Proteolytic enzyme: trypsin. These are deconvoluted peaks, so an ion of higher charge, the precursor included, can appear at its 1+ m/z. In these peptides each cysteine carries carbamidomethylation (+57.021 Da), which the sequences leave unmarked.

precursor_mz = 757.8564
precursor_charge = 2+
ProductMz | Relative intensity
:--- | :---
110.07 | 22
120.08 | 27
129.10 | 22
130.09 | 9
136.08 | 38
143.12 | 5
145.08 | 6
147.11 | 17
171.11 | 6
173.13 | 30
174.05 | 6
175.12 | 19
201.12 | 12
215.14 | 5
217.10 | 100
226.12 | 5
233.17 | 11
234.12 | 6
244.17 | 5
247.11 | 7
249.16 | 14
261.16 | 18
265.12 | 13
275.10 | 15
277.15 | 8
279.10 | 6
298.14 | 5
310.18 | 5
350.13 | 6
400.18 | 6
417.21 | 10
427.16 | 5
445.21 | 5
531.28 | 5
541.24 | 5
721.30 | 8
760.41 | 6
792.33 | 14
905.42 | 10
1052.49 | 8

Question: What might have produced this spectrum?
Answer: EYGLFLASEEDNK - 0.99

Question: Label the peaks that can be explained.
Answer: 120.08 (imm F); 129.10 (y1-H2O); 130.09 (y1-NH3); 136.08 (imm Y); 147.11 (y1); 261.16 (y2); 265.12 (a2); 275.10 (b2-H2O); 350.13 (b3); 445.21 (b4-H2O); 721.30 (y6); 792.33 (y7); 905.42 (y8); 1052.49 (y9)

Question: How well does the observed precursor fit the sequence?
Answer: Error in ppm: +3.0 (calculated m/z 757.8541).

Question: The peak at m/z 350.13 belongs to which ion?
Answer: The annotation at m/z 350.13 is b3, which stands for the first 3 residues (EYG), charge 1+.